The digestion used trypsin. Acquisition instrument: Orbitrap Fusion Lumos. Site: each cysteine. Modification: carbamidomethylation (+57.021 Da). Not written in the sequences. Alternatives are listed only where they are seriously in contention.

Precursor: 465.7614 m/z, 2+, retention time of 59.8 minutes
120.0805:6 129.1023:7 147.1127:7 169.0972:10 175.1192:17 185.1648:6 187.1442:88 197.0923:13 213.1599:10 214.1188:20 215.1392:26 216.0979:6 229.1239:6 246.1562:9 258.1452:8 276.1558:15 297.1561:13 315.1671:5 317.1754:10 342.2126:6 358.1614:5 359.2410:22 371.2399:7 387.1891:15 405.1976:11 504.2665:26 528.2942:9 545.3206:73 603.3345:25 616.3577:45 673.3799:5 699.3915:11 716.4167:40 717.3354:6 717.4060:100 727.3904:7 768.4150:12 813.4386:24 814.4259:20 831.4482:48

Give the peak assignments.
y1 175.1192, b2-NH3 197.0923, b2 214.1188, int. NT 216.0979, y2 246.1562, b3-H2O 297.1561, b3 315.1671, y3-NH3 342.2126, y3 359.2410, y4-NH3 528.2942, y4 545.3206, y5 616.3577, y6-H2O 699.3915, y6 717.4060, y7-H2O 813.4386, y7-NH3 814.4259, y7 831.4482

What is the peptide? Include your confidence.
VNTAWLAR
How sure: confident, 99%
Probably co-isolated: TLLVVEEK [z=2] - y1 147.1127, b2 215.1392, y2 276.1558, y3 405.1976, y4 504.2665, y5 603.3345, y6 716.4167